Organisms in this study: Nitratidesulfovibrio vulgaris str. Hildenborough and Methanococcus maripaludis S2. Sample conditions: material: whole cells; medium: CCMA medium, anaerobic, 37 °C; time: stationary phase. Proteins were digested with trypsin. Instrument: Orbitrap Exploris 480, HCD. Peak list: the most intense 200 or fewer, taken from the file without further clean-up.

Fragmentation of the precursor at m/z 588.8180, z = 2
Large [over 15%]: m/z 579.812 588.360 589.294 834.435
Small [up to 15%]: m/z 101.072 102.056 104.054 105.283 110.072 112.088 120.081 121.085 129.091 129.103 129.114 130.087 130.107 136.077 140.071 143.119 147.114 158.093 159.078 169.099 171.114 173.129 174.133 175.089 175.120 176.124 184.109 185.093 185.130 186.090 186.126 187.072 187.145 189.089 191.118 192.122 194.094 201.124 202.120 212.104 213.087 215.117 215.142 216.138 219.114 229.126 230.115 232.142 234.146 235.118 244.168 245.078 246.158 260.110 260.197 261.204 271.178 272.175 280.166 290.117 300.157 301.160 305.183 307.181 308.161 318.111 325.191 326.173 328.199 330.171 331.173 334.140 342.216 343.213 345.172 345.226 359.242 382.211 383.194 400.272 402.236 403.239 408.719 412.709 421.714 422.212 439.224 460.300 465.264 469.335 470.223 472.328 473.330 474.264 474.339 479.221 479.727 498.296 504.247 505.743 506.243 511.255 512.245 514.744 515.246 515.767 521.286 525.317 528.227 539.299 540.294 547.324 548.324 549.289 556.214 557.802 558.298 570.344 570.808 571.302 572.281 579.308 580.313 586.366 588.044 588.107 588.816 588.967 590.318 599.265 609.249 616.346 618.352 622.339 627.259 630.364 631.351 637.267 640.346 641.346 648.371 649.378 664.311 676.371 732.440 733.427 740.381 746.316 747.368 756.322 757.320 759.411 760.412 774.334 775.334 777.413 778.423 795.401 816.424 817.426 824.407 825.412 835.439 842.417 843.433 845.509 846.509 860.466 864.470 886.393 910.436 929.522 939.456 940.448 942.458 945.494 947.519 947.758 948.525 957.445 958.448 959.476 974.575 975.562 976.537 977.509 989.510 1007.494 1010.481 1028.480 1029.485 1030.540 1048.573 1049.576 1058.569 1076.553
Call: QTLGETSTLAR, 0.50; or QTIGETSTLAR, 0.50
I/L variants: identical fragment masses.
Annotation for the leading candidate:
- a1, 101.07
- imm. E, 102.06
- imm. R-NH3, 112.09
- imm. R, 129.11
- internal LG-CO, 143.12
- y1-NH3, 158.09
- internal GE-CO, 159.08
- internal LG, 171.11
- y1, 175.12
- y1 isotope, 176.12
- internal LA, 185.13
- internal GE, 187.07
- internal TL-CO, 187.15
- internal TS, 189.09
- a2, 202.12
- b2-H2O, 212.10
- b2-NH3, 213.09
- internal TL, 215.14
- b2, 230.12
- y2, 246.16
- internal LGE, 300.16
- internal LGE isotope, 301.16
- b3-H2O, 325.19
- b3-NH3, 326.17
- y3-NH3, 342.22
- y3, 359.24
- b4-H2O, 382.21
- b4-NH3, 383.19
- y8-H2O²⁺, 408.72
- y9-H2O²⁺, 465.26
- y9²⁺, 474.26
- b5-H2O, 511.26
- y5, 547.32
- y5 isotope, 548.32
- p-H2O²⁺, 579.81
- p-H2O²⁺ isotope, 580.31
- p²⁺, 588.82
- y6-H2O, 630.36
- y6, 648.37
- y6 isotope, 649.38
- y7-H2O, 759.41
- y7-H2O isotope, 760.41
- y7, 777.41
- y7 isotope, 778.42
- y8-H2O, 816.42
- y8-H2O isotope, 817.43
- y8, 834.44
- y8 isotope, 835.44
- y9, 947.52
- y9 isotope, 948.53
- y10, 1048.57
- y10 isotope, 1049.58